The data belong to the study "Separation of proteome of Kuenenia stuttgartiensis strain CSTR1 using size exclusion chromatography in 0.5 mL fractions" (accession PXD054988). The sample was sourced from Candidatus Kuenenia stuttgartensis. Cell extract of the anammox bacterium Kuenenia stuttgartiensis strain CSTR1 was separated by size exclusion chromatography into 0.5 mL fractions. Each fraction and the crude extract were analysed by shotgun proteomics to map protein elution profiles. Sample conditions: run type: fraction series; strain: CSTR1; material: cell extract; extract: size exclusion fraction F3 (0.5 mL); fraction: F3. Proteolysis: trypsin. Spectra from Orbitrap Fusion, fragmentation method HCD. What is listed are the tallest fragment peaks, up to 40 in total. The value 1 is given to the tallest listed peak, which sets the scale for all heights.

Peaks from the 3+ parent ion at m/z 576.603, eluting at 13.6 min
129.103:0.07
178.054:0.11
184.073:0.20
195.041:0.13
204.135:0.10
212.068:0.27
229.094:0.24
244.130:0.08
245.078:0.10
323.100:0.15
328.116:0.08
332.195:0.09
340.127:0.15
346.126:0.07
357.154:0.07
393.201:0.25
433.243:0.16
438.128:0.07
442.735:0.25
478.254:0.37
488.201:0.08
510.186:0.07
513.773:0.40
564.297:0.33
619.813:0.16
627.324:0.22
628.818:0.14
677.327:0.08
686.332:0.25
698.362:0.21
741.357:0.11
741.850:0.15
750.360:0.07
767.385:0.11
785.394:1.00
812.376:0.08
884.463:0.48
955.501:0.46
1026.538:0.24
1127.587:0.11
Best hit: NNQDETAAVSAH[Carbamidomethyl]TGAGK
How sure: good
Molecular formula: C68H110N24O29
Calculated mass: 1726.7871 Da
Backbone bonds with an ion: 13 of 16
Precursor neutral mass: 1726.787 Da
Fragment annotation:
204.135,y2
332.195,y4
433.243,y5
627.324,y6
698.362,y7
785.394,y8
393.201,y8^2
884.463,y9
442.735,y9^2
955.501,y10
478.254,y10^2
1026.538,y11
513.773,y11^2
1127.587,y12
564.297,y12^2
628.818,y13^2
686.332,y14^2
750.360,y15^2
229.094,b2
357.154,b3
129.103,y1-18
767.385,y8-18
619.813,y13-18^2
677.327,y14-18^2
741.357,y15-18^2
741.850,y15-17^2
212.068,b2-17
340.127,b3-17
244.130,int TAA
245.078,int DE
328.116,int DET-18
346.126,int DET